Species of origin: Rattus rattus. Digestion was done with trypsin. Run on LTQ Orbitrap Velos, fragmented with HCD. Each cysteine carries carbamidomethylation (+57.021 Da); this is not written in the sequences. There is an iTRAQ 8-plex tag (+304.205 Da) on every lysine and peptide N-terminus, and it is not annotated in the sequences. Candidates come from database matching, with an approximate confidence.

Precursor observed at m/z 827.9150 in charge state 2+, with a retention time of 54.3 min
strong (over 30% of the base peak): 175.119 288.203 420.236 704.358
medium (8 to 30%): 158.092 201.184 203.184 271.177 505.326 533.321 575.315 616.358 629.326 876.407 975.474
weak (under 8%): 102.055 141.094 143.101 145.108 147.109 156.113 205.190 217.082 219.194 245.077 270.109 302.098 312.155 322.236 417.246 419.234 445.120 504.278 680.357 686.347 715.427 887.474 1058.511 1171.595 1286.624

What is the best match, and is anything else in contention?
1. DLM(ox)VGDEASELR - 0.99

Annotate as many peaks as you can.
175.119 [y1], 288.203 [y2], 417.246 [y3], 504.278 [y4], 575.315 [y5], 704.358 [y6], 876.407 [y8], 975.474 [y9], 420.236 [b1], 533.321 [b2], 680.357 [b3], 158.092 [y1-NH3], 271.177 [y2-NH3], 686.347 [y6-H2O], 1058.511 [y10-CH4SO], 1171.595 [y11-CH4SO], 616.358 [b3-CH4SO], 715.427 [b4-CH4SO], 887.474 [b6-CH4SO], 505.326 [a2], 217.082 [int SE], 245.077 [int DE], 302.098 [int GDE], 102.055 [imm(E)]

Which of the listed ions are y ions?
y1, y2, y3, y4, y5, y6, y8 and y9.

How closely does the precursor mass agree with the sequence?
The calculated m/z comes out at 827.9166, for an error of -1.9 ppm.